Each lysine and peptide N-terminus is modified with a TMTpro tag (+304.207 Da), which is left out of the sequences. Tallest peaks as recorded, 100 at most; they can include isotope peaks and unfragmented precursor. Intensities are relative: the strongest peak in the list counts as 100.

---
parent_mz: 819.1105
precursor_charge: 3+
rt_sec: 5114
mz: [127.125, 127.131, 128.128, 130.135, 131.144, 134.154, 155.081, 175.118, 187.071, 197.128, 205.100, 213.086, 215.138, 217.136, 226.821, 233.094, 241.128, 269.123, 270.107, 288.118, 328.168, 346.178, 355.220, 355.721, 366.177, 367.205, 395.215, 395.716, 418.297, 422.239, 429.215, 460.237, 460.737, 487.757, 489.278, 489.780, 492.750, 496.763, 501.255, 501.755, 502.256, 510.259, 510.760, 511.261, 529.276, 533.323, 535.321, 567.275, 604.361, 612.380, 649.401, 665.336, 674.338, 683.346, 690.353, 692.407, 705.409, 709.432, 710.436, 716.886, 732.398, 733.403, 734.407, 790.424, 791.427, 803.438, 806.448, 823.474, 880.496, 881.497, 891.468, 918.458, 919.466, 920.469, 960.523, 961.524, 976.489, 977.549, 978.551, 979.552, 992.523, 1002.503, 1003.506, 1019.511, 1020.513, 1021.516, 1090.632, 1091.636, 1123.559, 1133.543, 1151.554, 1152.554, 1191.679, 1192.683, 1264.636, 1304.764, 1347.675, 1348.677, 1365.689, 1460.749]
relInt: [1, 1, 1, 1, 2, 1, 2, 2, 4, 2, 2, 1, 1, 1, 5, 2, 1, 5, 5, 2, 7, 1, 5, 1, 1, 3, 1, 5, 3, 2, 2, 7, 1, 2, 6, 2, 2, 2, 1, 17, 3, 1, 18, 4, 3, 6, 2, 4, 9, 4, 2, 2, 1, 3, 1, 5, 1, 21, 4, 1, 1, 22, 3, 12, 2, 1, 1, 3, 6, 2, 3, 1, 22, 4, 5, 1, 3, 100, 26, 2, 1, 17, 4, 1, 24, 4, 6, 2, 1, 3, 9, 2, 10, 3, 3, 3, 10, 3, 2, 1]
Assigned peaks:
m/z 127.125: reporter
m/z 127.131: reporter
m/z 128.128: reporter
m/z 130.135: reporter
m/z 131.144: reporter
m/z 134.154: reporter
m/z 155.081: int. PG
m/z 175.118: y1
m/z 187.071: int. DA
m/z 197.128: int. LT-H2O
m/z 205.100: int. TM-CO
m/z 215.138: int. LT
m/z 233.094: int. TM
m/z 269.123: int. PGN
m/z 270.107: int. GET-H2O
m/z 288.118: int. GET
m/z 328.168: int. TML-H2O
m/z 346.178: int. TML
m/z 355.220: y6++
m/z 355.721: y6++ isotope
m/z 366.177: int. PGNP
m/z 418.297: b1
m/z 422.239: int. PPNL
m/z 489.278: y9++
m/z 489.780: y9++ isotope
m/z 533.323: b2
m/z 535.321: int. PPNLL
m/z 604.361: b3
m/z 612.380: y5
m/z 692.407: y6-NH3
m/z 705.409: a4
m/z 709.432: y6
m/z 710.436: y6 isotope
m/z 733.403: b4
m/z 734.407: b4 isotope
m/z 790.424: b5
m/z 791.427: b5 isotope
m/z 806.448: y7-NH3
m/z 823.474: y7
m/z 880.496: y8
m/z 881.497: y8 isotope
m/z 891.468: a6
m/z 919.466: b6
m/z 920.469: b6 isotope
m/z 960.523: y9-NH3
m/z 961.524: y9-NH3 isotope
m/z 977.549: y9
m/z 978.551: y9 isotope
m/z 979.552: y9 2nd isotope
m/z 992.523: a7
m/z 1002.503: b7-H2O
m/z 1003.506: b7-H2O isotope
m/z 1019.511: y19++
m/z 1020.513: b7
m/z 1021.516: b7 isotope
m/z 1090.632: y10
m/z 1091.636: y10 isotope
m/z 1123.559: a8
m/z 1133.543: b8-H2O
m/z 1151.554: b8
m/z 1152.554: b8 isotope
m/z 1191.679: y11
m/z 1192.683: y11 isotope
m/z 1264.636: b9
m/z 1304.764: y12
m/z 1347.675: b10-H2O
m/z 1348.677: b10-H2O isotope
m/z 1365.689: b10
m/z 1460.749: b11-H2O
Possible identities: {"LDAEGETMLTIPGNPPNLLR": 0.99}
Calculated mass: 2454.3113 Da
Error: -0.7 ppm
Explained intensity: 81%
Order taken from the database: P16-L19

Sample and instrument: The proteins underwent trypsin digestion. Instrument = Orbitrap Fusion Lumos.